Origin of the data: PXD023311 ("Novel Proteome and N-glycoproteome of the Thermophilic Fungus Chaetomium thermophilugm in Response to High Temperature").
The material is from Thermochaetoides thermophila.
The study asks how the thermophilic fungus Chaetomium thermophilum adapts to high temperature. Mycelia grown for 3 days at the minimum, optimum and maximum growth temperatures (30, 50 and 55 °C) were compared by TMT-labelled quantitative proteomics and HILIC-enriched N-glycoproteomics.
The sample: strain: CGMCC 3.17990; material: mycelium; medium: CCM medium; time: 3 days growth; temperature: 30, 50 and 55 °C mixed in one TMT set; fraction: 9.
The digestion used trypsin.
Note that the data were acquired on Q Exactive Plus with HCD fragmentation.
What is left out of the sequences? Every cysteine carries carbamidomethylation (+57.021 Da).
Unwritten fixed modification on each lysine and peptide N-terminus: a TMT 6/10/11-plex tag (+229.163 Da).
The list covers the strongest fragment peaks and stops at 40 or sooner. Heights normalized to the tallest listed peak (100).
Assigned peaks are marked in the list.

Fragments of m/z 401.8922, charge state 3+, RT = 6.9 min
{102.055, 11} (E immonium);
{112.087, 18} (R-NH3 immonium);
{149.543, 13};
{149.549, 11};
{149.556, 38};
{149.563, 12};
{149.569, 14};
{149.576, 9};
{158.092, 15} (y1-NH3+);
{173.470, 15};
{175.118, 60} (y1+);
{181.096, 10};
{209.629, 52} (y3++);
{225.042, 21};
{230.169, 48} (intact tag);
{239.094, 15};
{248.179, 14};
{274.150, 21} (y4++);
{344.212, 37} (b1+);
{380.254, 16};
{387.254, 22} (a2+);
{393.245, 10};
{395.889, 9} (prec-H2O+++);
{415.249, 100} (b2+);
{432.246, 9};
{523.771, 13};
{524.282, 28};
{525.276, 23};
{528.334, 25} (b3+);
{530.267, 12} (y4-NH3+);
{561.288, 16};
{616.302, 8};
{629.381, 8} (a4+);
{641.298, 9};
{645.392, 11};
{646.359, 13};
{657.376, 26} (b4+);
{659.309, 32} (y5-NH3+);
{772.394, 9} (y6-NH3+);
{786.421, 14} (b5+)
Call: NAIEESRR - 0.99
Calculated monoisotopic mass: 1202.6570 Da | Mass error: -1.9 ppm | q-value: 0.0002 | Protein match: Translation initiation factor (CTHT_0065560, G0SG98) | Residues: 345-352 | Species: Chaetomium thermophilum | Residues the ladder does not order: S6-R7